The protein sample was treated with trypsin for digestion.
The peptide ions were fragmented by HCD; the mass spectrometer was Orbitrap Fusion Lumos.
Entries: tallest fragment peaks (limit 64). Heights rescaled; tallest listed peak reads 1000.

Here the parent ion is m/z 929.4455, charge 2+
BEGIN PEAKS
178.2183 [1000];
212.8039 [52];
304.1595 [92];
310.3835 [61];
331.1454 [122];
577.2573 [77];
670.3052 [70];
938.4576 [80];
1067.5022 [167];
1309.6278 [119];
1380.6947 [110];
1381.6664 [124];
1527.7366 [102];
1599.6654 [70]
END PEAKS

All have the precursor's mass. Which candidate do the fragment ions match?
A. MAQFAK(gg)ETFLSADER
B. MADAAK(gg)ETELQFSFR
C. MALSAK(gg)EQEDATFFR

It is A, MAQFAK(gg)ETFLSADER.

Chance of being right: 99%
Ions assigned:
304.1595 → y2
331.1454 → b3
577.2573 → y5
938.4576 → y8
1067.5022 → y9
1309.6278 → y10
1380.6947 → y11
1527.7366 → y12